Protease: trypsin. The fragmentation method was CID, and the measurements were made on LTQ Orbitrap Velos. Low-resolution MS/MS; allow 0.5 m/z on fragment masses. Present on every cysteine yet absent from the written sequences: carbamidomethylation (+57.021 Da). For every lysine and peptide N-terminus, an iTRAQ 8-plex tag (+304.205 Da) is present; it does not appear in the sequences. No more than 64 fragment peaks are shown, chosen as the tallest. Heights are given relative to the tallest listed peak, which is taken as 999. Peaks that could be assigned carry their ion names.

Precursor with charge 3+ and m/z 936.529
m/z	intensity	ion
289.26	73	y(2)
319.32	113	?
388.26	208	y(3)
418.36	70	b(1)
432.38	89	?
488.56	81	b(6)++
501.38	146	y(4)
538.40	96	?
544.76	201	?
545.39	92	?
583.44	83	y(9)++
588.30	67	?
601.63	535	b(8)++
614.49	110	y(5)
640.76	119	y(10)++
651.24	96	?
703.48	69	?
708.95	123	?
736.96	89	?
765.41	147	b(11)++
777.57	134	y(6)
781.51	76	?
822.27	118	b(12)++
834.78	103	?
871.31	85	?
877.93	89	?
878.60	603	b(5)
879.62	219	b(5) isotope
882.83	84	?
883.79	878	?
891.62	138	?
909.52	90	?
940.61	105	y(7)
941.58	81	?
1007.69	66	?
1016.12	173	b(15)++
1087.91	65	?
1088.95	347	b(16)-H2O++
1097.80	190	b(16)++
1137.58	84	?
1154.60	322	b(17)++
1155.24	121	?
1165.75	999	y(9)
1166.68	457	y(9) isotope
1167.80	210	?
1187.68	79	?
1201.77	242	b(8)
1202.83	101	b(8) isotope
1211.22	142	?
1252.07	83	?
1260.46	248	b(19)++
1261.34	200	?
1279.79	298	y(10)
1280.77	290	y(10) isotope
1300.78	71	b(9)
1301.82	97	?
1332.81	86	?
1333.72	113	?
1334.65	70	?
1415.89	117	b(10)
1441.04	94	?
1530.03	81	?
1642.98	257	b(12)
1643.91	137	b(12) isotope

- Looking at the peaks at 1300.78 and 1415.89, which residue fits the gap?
  A gap of 115.11 fits aspartate (D), residue mass 115.03.

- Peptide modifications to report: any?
  Yep: oxidation on M3.

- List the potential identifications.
  IAM(ox)LEPLIVDLNPQYYLLVNR (0.99)

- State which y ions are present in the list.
  y2, y3, y4, y5, y6, y7, y9 and y10.

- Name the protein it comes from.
  KIF-binding protein (Kifbp, G3V614, Rattus norvegicus), residues 451 to 471.

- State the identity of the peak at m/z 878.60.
  m/z 878.60 corresponds to b(5), i.e. the first 5 residues (IAMLE), charge 1+.

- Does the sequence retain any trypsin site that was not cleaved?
  No, none.